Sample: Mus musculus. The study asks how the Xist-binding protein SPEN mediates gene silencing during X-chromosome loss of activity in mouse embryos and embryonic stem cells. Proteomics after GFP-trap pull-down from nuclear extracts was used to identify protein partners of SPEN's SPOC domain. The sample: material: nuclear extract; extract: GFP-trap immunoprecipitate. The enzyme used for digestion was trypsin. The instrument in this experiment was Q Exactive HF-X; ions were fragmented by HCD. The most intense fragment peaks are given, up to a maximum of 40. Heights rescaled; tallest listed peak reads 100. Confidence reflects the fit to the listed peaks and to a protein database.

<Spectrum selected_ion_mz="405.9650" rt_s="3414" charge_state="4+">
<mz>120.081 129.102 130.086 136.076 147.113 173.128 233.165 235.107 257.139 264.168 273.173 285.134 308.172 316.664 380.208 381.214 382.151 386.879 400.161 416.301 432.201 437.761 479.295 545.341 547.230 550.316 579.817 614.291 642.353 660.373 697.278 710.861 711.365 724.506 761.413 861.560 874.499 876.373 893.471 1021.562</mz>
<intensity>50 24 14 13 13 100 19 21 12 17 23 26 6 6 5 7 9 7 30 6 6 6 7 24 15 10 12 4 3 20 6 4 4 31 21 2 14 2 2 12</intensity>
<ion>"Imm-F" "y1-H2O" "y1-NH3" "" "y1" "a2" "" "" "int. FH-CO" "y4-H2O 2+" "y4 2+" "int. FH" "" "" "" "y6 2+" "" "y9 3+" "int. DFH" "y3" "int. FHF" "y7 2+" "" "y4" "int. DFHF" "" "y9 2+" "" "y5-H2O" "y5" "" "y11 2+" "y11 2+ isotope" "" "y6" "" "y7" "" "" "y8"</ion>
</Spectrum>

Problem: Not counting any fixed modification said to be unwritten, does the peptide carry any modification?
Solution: None.

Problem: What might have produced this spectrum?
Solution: TVDFHFLTDERIK (99%)

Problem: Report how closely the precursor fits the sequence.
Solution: Theory gives m/z 405.9650; the error is then +0.1 ppm.

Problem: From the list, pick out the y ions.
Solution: y1, y3, y4, y5, y6, y7, y8, y9 and y11.

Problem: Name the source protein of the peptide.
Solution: Targeting protein for Xklp2 (Tpx2, A2APB8), residues 259 to 271.